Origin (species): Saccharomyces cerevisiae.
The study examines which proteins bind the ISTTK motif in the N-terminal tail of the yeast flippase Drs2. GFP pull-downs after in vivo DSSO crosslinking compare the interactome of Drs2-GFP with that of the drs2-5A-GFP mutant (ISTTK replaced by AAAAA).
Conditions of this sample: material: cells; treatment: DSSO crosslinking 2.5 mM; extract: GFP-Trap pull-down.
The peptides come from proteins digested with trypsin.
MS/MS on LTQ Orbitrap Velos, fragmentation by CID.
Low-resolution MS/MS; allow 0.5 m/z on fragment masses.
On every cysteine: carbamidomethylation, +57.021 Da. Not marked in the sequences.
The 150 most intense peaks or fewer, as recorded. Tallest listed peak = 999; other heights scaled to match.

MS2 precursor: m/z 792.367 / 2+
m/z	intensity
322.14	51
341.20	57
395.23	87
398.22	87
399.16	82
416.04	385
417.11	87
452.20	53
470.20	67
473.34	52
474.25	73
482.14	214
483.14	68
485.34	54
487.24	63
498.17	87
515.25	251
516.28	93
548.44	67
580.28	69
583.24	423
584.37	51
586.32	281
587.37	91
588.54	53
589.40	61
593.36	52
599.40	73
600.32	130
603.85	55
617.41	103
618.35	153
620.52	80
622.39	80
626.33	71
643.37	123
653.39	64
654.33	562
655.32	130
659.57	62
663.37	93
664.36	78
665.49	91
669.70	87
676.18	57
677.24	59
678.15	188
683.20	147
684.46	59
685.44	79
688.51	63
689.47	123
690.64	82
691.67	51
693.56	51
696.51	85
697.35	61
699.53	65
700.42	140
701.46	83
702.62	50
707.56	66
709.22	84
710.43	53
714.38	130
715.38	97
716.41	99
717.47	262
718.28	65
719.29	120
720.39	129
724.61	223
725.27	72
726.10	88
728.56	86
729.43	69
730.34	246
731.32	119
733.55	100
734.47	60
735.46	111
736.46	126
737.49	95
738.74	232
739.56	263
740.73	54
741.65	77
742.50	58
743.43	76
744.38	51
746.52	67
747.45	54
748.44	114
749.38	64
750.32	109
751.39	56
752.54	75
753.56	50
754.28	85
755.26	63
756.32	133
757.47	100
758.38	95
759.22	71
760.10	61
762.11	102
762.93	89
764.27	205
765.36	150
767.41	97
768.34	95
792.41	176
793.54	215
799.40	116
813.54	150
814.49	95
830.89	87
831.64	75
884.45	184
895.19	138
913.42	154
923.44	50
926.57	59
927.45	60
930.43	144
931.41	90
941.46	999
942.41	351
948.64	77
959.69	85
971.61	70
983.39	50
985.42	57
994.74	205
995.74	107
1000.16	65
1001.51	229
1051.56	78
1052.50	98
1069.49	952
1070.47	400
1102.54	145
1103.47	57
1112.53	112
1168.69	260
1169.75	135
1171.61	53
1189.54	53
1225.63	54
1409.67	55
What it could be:
1. DNWVQGVMATSGYR (confidence 99%)
PTMs: none
Molecular formula: C68H102N20O22S
Calculated mass: 1582.7198 Da
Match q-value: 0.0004
Taxon: Saccharomyces cerevisiae
Residues the ladder does not order: D1-W3, G12-Y13
Annotated peaks: 395.23 y3+, 398.22 b3-H2O+, 416.04 b3+, 417.11 b3+ M+1, 482.14 y4+, 483.14 y4+ M+1, 487.24 a4+, 498.17 b4-NH3+, 515.25 b4+, 516.28 b4+ M+1, 583.24 y5+, 584.37 y5+ M+1, 626.33 b5-NH3+, 643.37 b5+, 654.33 y6+, 655.32 y6+ M+1, 683.20 b6-NH3+, 700.42 b6+, 701.46 b6+ M+1, 799.40 b7+, 884.45 y8+, 913.42 b8-NH3+, 923.44 y9-H2O+, 930.43 b8+, 931.41 b8+ M+1, 941.46 y9+, 942.41 y9+ M+1, 983.39 b9-H2O+, 1001.51 b9+, 1051.56 y10-H2O+, 1052.50 y10-NH3+, 1069.49 y10+, 1070.47 y10+ M+1, 1102.54 b10+, 1103.47 b10+ M+1, 1168.69 y11+, 1169.75 y11+ M+1, 1171.61 b11-H2O+, 1189.54 b11+, 1409.67 b13+